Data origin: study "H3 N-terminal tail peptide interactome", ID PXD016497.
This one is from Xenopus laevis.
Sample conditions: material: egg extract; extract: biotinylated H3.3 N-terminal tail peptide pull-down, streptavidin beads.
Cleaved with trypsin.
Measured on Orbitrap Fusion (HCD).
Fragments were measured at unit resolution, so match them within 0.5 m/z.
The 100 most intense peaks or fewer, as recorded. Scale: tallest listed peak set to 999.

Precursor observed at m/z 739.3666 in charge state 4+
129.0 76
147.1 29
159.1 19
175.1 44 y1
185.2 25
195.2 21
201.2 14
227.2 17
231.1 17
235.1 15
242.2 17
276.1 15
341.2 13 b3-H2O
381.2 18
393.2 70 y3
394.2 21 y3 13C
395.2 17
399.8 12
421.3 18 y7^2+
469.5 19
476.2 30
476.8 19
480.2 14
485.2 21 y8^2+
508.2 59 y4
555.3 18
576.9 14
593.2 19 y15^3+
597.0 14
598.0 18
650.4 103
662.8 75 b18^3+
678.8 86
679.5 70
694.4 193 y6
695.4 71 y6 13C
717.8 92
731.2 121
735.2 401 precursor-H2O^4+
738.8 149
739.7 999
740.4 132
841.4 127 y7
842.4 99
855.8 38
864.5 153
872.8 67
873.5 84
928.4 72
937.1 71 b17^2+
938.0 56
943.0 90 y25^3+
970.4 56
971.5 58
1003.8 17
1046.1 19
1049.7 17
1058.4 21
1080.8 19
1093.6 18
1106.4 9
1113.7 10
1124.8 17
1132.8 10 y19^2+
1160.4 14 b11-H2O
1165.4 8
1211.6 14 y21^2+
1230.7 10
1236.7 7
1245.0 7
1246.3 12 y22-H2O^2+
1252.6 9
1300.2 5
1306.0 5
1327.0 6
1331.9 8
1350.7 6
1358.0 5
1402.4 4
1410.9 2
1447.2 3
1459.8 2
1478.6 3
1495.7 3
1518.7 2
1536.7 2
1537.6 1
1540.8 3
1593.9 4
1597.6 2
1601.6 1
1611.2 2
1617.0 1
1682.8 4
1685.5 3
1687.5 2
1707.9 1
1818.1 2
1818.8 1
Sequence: QDDSSSAFRSPRPTPDKLQFSVDAFR
How sure: confident
Next best: n/a
Elemental formula: C128H196N38O43 | Calculated monoisotopic mass: 2953.4318 Da | Mass error: +1.8 ppm | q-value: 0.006 | Source protein: Zona pellucida sperm-binding protein 3 (XELAEV_18019354mg, A0A974HUC6) | Location: 272-297 | Residues the ladder does not order: D2-S5, S6-A7, F8-P11, R12-K17, S21-V22, A24-F25